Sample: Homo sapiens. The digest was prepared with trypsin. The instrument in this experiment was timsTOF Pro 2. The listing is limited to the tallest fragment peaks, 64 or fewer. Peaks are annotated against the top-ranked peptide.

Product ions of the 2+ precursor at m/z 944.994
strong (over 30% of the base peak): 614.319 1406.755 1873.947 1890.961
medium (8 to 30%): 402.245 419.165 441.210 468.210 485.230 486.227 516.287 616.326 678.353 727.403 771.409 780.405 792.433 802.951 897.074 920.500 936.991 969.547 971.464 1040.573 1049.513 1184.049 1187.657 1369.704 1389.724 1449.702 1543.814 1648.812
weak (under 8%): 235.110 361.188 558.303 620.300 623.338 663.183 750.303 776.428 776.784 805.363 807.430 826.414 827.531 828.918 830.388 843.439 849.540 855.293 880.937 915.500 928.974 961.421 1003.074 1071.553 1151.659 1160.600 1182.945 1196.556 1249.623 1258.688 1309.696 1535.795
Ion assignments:
614.319  y5
727.403  y6
771.409  y13-H2O²⁺
780.405  y13²⁺
828.918  y14-H2O²⁺
969.547  y8
1040.573  y9
1049.513  b9
1187.657  y10
1258.688  y11
First choice: TIDW[+15.9949]VAFAEIIPQNQK (prob. 65%); alternatively anything else (prob. 35%)
Precursor neutral mass: 1887.973 Da